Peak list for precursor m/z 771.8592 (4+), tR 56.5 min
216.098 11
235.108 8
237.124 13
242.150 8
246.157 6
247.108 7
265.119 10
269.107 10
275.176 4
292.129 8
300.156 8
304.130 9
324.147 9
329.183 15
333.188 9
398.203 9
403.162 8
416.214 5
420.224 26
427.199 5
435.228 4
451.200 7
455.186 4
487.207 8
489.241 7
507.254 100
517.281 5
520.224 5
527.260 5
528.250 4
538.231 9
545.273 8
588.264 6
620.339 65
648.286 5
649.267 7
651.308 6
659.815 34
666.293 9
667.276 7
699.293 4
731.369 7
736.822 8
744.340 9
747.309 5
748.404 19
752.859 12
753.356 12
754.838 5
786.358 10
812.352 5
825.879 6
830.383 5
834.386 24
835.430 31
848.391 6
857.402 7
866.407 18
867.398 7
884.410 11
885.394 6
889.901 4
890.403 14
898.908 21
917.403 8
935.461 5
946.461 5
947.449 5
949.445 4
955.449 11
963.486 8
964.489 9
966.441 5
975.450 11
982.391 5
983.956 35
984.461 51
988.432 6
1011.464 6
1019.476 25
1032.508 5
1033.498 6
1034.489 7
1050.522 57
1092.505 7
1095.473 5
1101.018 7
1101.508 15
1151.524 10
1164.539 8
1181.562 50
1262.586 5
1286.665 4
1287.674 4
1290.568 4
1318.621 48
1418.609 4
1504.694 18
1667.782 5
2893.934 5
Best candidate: SIQSFGYTYAGLEYWHMSQSQLSSSAR, 99%
Modified residues: none
Theoretical neutral mass: 3083.4083 Da
Precursor mass error: -0.2 ppm
Cleavages seen: 21 of 26
Organism: Gibberella zeae
Marked peaks:
507.254 y(5)
620.339 y(6)
1050.522 y(10)
984.461 y(17) 2+ isotope
1181.562 y(11)
1318.621 y(12)
983.956 y(17) 2+
659.815 y(12) 2+
835.430 y(8)
420.224 y(4)
1019.476 y(18) 2+
834.386 y(14) 2+
898.908 y(15) 2+
748.404 y(7)
1504.694 y(13)
866.407 b(8)-H2O
329.183 b(3)
1101.508 b(10)-NH3
890.403 y(23) 3+
237.124 YT-CO internal
753.356 y(13) 2+ isotope
752.859 y(13) 2+
884.410 b(8)
975.450 y(17)-NH3 2+
216.098 QS internal
955.449 y(16) 2+
1151.524 y(20) 2+
265.119 YT internal
269.107 HM internal
324.147 WH internal
744.340 y(13)-NH3 2+
398.203 b(4)-H2O
964.489 y(9) isotope
333.188 y(3)
235.108 SF internal
292.129 SFG internal
300.156 GLE internal
487.207 YWH internal
963.486 y(9)
1164.539 y(11)-NH3
545.273 b(5)-H2O
242.150 IQ internal
247.108 YT-H2O internal
489.241 y(5)-H2O
1092.505 y(19)-NH3 2+
867.398 b(8)-NH3
731.369 y(7)-NH3
1101.018 y(19) 2+
825.879 y(14)-NH3 2+
1033.498 y(10)-NH3
246.157 y(2)
651.308 y(12)-NH3 2+
1032.508 y(10)-H2O
416.214 b(4)
1667.782 y(14)
946.461 y(9)-NH3
889.901 y(15)-H2O 2+
455.186 WHM internal

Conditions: Species sampled: Fusarium graminearum. The sample: extract: stress granule-enriched fraction. Digested with trypsin. What were the spectra measured on? Q Exactive.